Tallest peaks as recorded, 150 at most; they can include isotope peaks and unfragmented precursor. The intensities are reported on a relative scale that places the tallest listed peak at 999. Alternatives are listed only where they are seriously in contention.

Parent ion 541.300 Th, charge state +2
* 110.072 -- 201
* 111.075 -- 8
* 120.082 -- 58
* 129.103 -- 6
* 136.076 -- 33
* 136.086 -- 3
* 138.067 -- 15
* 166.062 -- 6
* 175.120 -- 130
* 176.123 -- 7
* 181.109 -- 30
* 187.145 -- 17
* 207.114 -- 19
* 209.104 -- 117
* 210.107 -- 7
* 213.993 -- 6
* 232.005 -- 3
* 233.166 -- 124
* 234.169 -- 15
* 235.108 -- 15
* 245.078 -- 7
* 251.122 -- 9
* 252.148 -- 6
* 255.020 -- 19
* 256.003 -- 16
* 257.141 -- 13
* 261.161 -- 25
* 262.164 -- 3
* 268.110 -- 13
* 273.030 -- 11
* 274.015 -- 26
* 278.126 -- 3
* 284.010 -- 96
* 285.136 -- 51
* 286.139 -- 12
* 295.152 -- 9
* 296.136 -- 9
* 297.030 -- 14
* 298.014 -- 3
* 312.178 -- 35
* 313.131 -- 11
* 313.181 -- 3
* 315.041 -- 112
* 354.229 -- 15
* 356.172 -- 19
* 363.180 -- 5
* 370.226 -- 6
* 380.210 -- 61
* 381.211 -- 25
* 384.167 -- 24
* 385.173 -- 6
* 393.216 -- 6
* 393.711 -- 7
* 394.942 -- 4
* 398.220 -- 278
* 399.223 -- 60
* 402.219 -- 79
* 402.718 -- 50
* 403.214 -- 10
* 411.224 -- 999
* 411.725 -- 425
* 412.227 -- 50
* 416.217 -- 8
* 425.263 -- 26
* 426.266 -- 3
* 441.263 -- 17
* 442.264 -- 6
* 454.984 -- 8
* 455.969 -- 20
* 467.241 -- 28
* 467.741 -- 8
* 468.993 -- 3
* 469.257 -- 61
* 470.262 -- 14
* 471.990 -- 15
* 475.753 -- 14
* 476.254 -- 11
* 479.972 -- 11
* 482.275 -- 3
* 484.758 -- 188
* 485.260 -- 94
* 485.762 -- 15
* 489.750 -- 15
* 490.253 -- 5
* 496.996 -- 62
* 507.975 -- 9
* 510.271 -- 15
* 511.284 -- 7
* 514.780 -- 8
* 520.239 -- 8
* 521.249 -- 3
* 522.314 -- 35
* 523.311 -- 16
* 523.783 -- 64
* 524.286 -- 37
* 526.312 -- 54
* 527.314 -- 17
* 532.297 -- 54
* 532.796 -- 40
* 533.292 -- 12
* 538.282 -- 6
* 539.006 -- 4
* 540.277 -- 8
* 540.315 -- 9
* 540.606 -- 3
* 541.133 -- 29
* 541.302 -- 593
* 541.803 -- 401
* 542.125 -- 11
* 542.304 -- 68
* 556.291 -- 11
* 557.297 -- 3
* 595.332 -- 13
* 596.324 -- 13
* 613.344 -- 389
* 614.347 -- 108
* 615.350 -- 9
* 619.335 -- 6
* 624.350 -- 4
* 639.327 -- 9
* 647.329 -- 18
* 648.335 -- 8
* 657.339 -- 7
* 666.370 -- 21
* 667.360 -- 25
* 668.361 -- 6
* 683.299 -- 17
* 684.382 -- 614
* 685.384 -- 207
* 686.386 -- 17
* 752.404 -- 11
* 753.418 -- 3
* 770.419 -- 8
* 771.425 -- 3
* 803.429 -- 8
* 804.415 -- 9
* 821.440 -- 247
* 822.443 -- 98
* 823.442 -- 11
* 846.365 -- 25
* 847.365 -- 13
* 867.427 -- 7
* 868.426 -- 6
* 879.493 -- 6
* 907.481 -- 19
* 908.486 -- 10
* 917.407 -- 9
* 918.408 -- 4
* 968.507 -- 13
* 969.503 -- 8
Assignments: 110.07 = immonium H; 111.08 = immonium H M+1; 120.08 = immonium F; 175.12 = y1; 176.12 = y1 M+1; 181.11 = int HA-28; 209.10 = int HA; 210.11 = int HA M+1; 233.17 = a2; 234.17 = a2 M+1; 257.14 = int FH-28; 261.16 = b2; 262.16 = b2 M+1; 278.13 = int HAS-18; 285.14 = int FH; 286.14 = int FH M+1; 295.15 = y2-17; 296.14 = int HAS; 312.18 = y2; 313.18 = y2 M+1; 356.17 = int FHA; 370.23 = a3; 380.21 = b3-18; 381.21 = b3-18 M+1; 398.22 = b3; 399.22 = b3 M+1; 402.22 = y7-18^2; 402.72 = y7-18^2 M+1; 411.22 = y7^2; 411.73 = y7^2 M+1; 412.23 = y7^2 M+2; 425.26 = y3; 426.27 = y3 M+1; 441.26 = a4; 442.26 = a4 M+1; 469.26 = b4; 470.26 = b4 M+1; 475.75 = y8-18^2; 476.25 = y8-18^2 M+1; 484.76 = y8^2; 485.26 = y8^2 M+1; 485.76 = y8^2 M+2; 526.31 = y4; 527.31 = y4 M+1; 532.30 = precursor-18^2; 532.80 = precursor-18^2 M+1; 538.28 = b5-18; 541.30 = precursor^2; 541.80 = precursor^2 M+1; 542.30 = precursor^2 M+2; 556.29 = b5; 557.30 = b5 M+1; 595.33 = y5-18; 613.34 = y5; 614.35 = y5 M+1; 615.35 = y5 M+2; 639.33 = b6-18; 657.34 = b6; 666.37 = y6-18; 667.36 = y6-17; 668.36 = y6-17 M+1; 684.38 = y6; 685.38 = y6 M+1; 686.39 = y6 M+2; 770.42 = b7; 771.43 = b7 M+1; 803.43 = y7-18; 804.42 = y7-17; 821.44 = y7; 822.44 = y7 M+1; 823.44 = y7 M+2; 879.49 = a8; 907.48 = b8; 908.49 = b8 M+1; 968.51 = y8; 969.50 = y8 M+1
Likeliest peptide: LFHASTLHR [firm, 99%]
Mods: none | Backbone bonds with an ion: 8 of 8 | Taxon: Homo sapiens | Order taken from the database: none

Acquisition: The sample analysed here came from Homo sapiens. Peptide fragmentation: HCD.